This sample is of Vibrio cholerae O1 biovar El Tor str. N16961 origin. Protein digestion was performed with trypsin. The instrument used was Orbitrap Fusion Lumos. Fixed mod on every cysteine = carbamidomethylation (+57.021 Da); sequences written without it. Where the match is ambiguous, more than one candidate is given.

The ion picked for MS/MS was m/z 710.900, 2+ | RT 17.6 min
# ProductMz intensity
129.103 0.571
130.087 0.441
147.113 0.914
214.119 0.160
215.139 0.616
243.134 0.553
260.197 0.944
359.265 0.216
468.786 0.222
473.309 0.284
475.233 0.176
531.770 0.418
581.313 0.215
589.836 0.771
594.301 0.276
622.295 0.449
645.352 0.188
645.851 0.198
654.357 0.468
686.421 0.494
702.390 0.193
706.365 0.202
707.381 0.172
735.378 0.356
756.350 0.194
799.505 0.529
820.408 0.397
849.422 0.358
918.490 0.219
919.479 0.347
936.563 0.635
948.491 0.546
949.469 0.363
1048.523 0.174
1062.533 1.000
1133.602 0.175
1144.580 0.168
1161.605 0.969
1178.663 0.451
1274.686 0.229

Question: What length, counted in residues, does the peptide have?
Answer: The peptide has 13 residues.

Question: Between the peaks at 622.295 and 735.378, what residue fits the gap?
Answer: That is a gap of 113.083, so it matches leucine or isoleucine (L/I) (residue mass 113.084).

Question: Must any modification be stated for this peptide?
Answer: No, nothing to report.

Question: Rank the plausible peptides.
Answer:
1. IEGGQHLNVNVLK | high, 99%

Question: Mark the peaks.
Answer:
- 129.103: y1-H2O
- 130.087: y1-NH3
- 147.113: y1
- 214.119: NV internal
- 215.139: a2
- 243.134: b2
- 260.197: y2
- 359.265: y3
- 468.786: y8^2+
- 473.309: y4
- 531.770: b10^2+
- 589.836: y11^2+
- 594.301: a6
- 622.295: b6
- 645.352: y12-H2O^2+
- 645.851: y12-NH3^2+
- 654.357: y12^2+
- 686.421: y6
- 702.390: precursor-NH3^2+
- 707.381: a7
- 735.378: b7
- 799.505: y7
- 849.422: b8
- 936.563: y8
- 948.491: b9
- 1062.533: b10
- 1133.602: a11
- 1144.580: b11-NH3
- 1161.605: b11
- 1178.663: y11
- 1274.686: b12

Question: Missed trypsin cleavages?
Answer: Missed sites: 0.

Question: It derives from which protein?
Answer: Autonomous glycyl radical cofactor (grcA, Q9KPK6), residues 65 to 77.